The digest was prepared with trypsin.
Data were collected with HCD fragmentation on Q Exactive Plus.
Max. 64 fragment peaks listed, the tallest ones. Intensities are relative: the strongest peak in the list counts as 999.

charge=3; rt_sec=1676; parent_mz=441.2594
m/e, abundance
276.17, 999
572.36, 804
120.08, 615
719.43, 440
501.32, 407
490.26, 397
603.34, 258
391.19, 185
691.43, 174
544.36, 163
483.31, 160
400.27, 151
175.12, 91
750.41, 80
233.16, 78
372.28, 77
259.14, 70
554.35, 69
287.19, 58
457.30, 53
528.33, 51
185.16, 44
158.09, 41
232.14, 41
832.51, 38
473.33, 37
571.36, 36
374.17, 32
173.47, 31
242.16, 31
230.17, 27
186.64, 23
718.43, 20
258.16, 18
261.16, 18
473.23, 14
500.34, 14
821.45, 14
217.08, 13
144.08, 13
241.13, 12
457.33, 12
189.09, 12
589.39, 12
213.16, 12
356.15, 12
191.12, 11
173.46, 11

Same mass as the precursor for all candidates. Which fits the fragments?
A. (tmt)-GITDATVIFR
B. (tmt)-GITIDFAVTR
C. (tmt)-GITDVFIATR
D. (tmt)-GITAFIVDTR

Best fit: D

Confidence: secure
Ion assignments:
- 175.12: y1+
- 276.17: y2+
- 391.19: y3+
- 490.26: y4+
- 603.34: y5+
- 750.41: y6+
- 821.45: y7+
- 287.19: b1+
- 400.27: b2+
- 501.32: b3+
- 572.36: b4+
- 719.43: b5+
- 832.51: b6+
- 158.09: y1-NH3+
- 258.16: y2-H2O+
- 259.14: y2-NH3+
- 374.17: y3-NH3+
- 473.23: y4-NH3+
- 483.31: b3-H2O+
- 554.35: b4-H2O+
- 372.28: a2+
- 473.33: a3+
- 544.36: a4+
- 691.43: a5+
- 185.16: internal IV-CO
- 189.09: internal DT-CO
- 213.16: internal IV
- 217.08: internal DT
- 233.16: internal FI-CO
- 261.16: internal FI
- 120.08: F immonium
- 230.17: tag ion